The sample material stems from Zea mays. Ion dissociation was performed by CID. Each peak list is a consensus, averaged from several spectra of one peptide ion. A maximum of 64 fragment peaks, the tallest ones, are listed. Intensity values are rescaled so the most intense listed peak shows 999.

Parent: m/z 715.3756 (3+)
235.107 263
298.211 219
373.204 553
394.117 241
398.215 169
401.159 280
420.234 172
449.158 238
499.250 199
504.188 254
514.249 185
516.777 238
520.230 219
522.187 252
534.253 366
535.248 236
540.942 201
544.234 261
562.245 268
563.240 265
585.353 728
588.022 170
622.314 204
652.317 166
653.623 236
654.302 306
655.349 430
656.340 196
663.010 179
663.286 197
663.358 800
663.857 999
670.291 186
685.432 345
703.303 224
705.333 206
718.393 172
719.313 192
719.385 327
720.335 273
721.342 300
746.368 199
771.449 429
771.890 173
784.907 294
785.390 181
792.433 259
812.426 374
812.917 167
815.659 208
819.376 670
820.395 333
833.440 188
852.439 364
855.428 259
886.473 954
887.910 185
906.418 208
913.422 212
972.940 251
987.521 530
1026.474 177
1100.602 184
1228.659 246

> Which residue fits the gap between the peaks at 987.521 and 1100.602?
A gap of 113.081 fits leucine or isoleucine (L/I), residue mass 113.084.

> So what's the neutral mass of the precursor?
It is 2143.105 Da, since (m/z − 1.00728) × 3 gives that value.

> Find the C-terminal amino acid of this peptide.
The residue is lysine (K).

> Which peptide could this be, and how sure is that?
FDEGIVGTPQLTDSVVLPEK (99%)

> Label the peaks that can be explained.
663.86 -> y12++ M+1, 886.47 -> y8, 663.36 -> y12++, 585.35 -> y5, 819.38 -> b8, 373.20 -> y3, 987.52 -> y9, 771.45 -> y7, 534.25 -> a5, 562.25 -> b5, 235.11 -> a2, 544.23 -> b5-H2O, 1228.66 -> y11, 449.16 -> b4, 535.25 -> a5 M+1, 1100.60 -> y10, 1026.47 -> b10-H2O

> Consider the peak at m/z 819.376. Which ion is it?
The peak at m/z 819.376 is assigned to b8, which represents the first 8 residues (FDEGIVGT), charge 1+.

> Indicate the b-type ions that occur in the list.
b4, b5 and b8.

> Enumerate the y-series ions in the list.
y3, y5, y7, y8, y9, y10, y11 and y12.